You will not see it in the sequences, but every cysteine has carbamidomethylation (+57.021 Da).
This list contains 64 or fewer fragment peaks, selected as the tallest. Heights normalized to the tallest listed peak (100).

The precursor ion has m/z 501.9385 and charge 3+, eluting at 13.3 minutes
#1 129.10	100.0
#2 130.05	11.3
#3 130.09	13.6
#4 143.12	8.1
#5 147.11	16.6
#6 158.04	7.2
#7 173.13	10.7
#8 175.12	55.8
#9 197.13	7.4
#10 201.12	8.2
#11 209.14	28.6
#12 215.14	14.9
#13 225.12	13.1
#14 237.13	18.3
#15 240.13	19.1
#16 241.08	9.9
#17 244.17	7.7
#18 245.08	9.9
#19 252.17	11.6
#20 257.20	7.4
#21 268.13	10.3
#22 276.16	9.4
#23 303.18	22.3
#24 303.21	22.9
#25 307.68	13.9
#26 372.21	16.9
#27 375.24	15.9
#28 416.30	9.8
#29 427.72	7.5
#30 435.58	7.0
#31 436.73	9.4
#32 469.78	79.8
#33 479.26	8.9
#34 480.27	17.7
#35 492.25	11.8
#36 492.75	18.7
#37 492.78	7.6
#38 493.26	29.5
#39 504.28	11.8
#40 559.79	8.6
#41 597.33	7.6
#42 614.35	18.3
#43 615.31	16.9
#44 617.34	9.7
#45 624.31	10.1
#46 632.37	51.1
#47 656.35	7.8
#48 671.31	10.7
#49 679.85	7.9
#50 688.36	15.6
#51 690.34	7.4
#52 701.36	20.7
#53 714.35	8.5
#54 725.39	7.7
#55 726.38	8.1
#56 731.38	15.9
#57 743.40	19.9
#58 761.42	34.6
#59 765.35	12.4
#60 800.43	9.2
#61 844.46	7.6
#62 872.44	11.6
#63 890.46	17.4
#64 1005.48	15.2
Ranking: {"KKELDEEESIRK": "99%"}
Molecular formula: C63H110N18O24; Precursor mass error: -0.2 ppm; Share of listed intensity explained: 44%; Cleavages seen: 11 of 11; Neutral mass: 1502.794 Da; Stretches of unproven order: none
Identified fragments:
#1 129.10	100.0 b_2 2+
#2 130.05	11.3 unknown
#3 130.09	13.6 y_1-NH3
#4 143.12	8.1 unknown
#5 147.11	16.6 y_1
#6 158.04	7.2 unknown
#7 173.13	10.7 internal SI-CO
#8 175.12	55.8 unknown
#9 197.13	7.4 unknown
#10 201.12	8.2 internal SI
#11 209.14	28.6 unknown
#12 215.14	14.9 unknown
#13 225.12	13.1 unknown
#14 237.13	18.3 unknown
#15 240.13	19.1 unknown
#16 241.08	9.9 unknown
#17 244.17	7.7 unknown
#18 245.08	9.9 internal DE
#19 252.17	11.6 y_4 2+
#20 257.20	7.4 b_2
#21 268.13	10.3 unknown
#22 276.16	9.4 unknown
#23 303.18	22.3 unknown
#24 303.21	22.9 y_2
#25 307.68	13.9 unknown
#26 372.21	16.9 unknown
#27 375.24	15.9 unknown
#28 416.30	9.8 y_3
#29 427.72	7.5 b_7-H2O 2+
#30 435.58	7.0 unknown
#31 436.73	9.4 b_7 2+
#32 469.78	79.8 unknown
#33 479.26	8.9 unknown
#34 480.27	17.7 unknown
#35 492.25	11.8 unknown
#36 492.75	18.7 unknown
#37 492.78	7.6 unknown
#38 493.26	29.5 unknown
#39 504.28	11.8 unknown
#40 559.79	8.6 y_9 2+
#41 597.33	7.6 b_5-NH3
#42 614.35	18.3 b_5
#43 615.31	16.9 y_10-H2O 2+
#44 617.34	9.7 unknown
#45 624.31	10.1 y_10 2+
#46 632.37	51.1 y_5
#47 656.35	7.8 unknown
#48 671.31	10.7 unknown
#49 679.85	7.9 y_11-NH3 2+
#50 688.36	15.6 y_11 2+
#51 690.34	7.4 unknown
#52 701.36	20.7 unknown
#53 714.35	8.5 unknown
#54 725.39	7.7 b_6-H2O
#55 726.38	8.1 unknown
#56 731.38	15.9 unknown
#57 743.40	19.9 b_6
#58 761.42	34.6 y_6
#59 765.35	12.4 unknown
#60 800.43	9.2 unknown
#61 844.46	7.6 unknown
#62 872.44	11.6 b_7
#63 890.46	17.4 y_7
#64 1005.48	15.2 y_8

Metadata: The sample analysed here came from Homo sapiens. Experimental condition: clinical group: histologically normal; time: fetal; material: ovary; extract: basic reversed-phase peptide fractionation; method: basic reversed-phase fractionation, LTQ Orbitrap Elite; fraction: 02. Peptides were produced with trypsin as the protease. Precursor fragmentation: HCD.